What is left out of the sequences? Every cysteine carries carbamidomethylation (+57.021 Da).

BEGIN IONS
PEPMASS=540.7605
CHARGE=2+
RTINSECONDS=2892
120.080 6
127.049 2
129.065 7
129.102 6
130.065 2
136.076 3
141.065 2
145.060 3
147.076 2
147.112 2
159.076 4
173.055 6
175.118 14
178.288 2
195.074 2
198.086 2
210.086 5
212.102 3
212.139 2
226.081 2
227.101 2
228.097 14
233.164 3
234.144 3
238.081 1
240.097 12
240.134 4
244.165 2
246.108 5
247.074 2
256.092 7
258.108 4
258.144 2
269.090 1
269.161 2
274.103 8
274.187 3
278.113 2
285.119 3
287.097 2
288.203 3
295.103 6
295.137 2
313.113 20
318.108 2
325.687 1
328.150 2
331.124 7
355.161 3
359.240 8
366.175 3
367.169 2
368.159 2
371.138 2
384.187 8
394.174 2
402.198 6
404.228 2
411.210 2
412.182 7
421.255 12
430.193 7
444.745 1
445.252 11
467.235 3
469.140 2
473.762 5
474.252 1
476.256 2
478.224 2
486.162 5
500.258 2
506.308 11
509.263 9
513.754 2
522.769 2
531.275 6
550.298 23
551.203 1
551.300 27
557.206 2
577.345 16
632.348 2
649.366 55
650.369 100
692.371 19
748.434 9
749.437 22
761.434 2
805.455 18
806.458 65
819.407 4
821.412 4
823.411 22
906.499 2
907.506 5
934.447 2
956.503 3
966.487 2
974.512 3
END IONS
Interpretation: EQMDAFAIR 99%
Calculated monoisotopic mass: 1079.5070 Da | Precursor mass error: -0.5 ppm | Matched intensity: 18% | Bonds covered: 7 of 8 | Stretches of unproven order: E1-Q2
Interpreted peaks: 175.118 (y1), 288.203 (y2), 359.240 (y3), 506.308 (y4), 577.345 (y5), 692.371 (y6), 823.411 (y7), 258.108 (b2), 934.447 (y8-NH3), 467.235 (y8-H2O^2), 240.097 (b2-H2O), 371.138 (b3-H2O), 486.162 (b4-H2O), 557.206 (b5-H2O), 120.080 (immonium F)
Probable second peptide in the scan: DGTGVVEFVR, 2+, precursor 539.78. Ions: 173.055 (b2), 274.103 (b3), 274.187 (y2), 331.124 (b4), 421.255 (y3), 430.193 (b5), 550.298 (y4), 649.366 (y5), 748.434 (y6), 805.455 (y7), 906.499 (y8)

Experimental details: Proteolysis: trypsin. The instrument in this experiment was LTQ Orbitrap; ions were fragmented by HCD.